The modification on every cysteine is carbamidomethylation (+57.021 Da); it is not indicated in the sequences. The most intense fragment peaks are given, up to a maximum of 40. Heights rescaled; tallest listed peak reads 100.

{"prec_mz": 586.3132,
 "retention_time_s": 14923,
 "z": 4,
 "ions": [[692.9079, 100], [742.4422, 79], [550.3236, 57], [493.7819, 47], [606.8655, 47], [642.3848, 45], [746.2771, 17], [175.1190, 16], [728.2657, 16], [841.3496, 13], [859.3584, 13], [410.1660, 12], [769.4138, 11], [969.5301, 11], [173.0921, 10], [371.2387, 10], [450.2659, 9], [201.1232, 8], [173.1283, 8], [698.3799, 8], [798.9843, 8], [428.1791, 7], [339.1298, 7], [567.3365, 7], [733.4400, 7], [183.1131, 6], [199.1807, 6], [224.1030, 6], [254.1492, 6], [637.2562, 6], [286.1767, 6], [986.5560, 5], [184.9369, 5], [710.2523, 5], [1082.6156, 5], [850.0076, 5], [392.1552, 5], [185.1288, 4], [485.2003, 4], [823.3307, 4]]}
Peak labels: 175.1190: y(1) +R | 371.2387: y(3) +PV | 450.2659: y(8)²⁺ | 986.5560: y(9) +S | 493.7819: y(9)²⁺ | 550.3236: y(10)²⁺ +L | 606.8655: y(11)²⁺ +L | 642.3848: y(12)²⁺ +A | 692.9079: y(13)²⁺ +T | 742.4422: y(14)²⁺ +V | 798.9843: y(15)²⁺ +I | 428.1791: b(5) | 485.2003: b(6) +G | 746.2771: b(8) +CT | 859.3584: b(9) +I | 567.3365: y(5)-NH3 | 698.3799: y(6)-NH3 | 769.4138: y(7)-NH3 | 969.5301: y(9)-NH3 | 1082.6156: y(10)-NH3 | 733.4400: y(14)-H2O²⁺ | 339.1298: b(4)-H2O | 410.1660: b(5)-H2O | 728.2657: b(8)-H2O | 841.3496: b(9)-H2O | 173.0921: internal-TA | 173.1283: internal-VT-CO | 183.1131: internal-VT-H2O | 185.1288: internal-AL | 201.1232: internal-VT | 286.1767: internal-TAL
Call: DGPSAGCTIVTALLSLAMGRPVR
Confidence: 99%
Lower-ranked matches: n/a
Chemical formula: C99H172N30O31S2
Share of listed intensity explained: 93%
Source protein: Lon protease homolog, mitochondrial (LONP1, P36776)
Protein positions: 852-874
Taxon: Homo sapiens
Observed mass: 2341.224 Da

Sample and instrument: In terms of species, the sample is from Homo sapiens. Conditions of this sample: material: high-grade serous ovarian tumour tissue; clinical group: high-grade serous ovarian cancer. Enzyme used for proteolysis: trypsin. Method used for fragmentation: HCD.